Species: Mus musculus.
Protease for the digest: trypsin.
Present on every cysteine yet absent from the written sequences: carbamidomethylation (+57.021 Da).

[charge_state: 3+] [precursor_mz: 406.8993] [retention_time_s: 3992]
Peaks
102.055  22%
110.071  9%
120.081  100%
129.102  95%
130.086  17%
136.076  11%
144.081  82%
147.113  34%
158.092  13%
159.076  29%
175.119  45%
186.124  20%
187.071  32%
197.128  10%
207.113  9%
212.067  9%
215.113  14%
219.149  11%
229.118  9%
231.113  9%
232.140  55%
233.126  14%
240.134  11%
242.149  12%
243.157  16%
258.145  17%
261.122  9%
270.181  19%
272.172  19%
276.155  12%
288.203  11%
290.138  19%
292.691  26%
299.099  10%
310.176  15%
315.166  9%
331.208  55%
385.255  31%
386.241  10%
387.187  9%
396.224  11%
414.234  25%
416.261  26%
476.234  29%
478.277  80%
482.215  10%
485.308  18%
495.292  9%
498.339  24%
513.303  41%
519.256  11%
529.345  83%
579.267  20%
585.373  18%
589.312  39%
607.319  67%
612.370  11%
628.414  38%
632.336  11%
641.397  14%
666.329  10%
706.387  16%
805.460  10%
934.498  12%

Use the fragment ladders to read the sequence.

Precursor neutral mass is 1217.676 Da (m/z 406.8993, charge state 3+).

y series (read from the C-terminus; start 19.018, water plus a proton):
y1 175.119: +156.101 = R
y2 232.140: +57.021 = G
y3 331.208: +99.068 = V
y4 478.277: +147.069 = F
y5 607.319: +129.042 = E
y6 706.387: +99.068 = V
y7 805.460: +99.073 = V
y8 934.498: +129.038 = E
MH+ - last y ion: 284.19 = a gap that fits K + R (order open)

Stepping through the b ions from the N-terminus, beginning from a proton (1.007):
b 414.234: +413.227 = a gap that this step does not resolve
b 513.303: +99.069 = V
b 612.370: +99.067 = V

From these steps alone: [284.19]EVVEFVGR.

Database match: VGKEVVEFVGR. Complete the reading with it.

284.19: VGK, 284.185 by calculation
Total: 1217.677 Da calculated, 1217.676 Da from the precursor.

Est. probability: 0.99
Assignments: 175.119 [y1+], 232.140 [y2+], 331.208 [y3+], 478.277 [y4+], 607.319 [y5+], 706.387 [y6+], 805.460 [y7+], 934.498 [y8+], 414.234 [b4+], 513.303 [b5+], 612.370 [b6+], 158.092 [y1-NH3+], 215.113 [y2-NH3+], 589.312 [y5-H2O+], 396.224 [b4-H2O+], 495.292 [b5-H2O+], 129.102 [a2+], 386.241 [a4+], 485.308 [a5+], 186.124 [internal-GK], 229.118 [internal-EV], 240.134 [internal-KE-H2O], 258.145 [internal-KE], 315.166 [internal-GKE], 102.055 [Imm-E], 120.081 [Imm-F]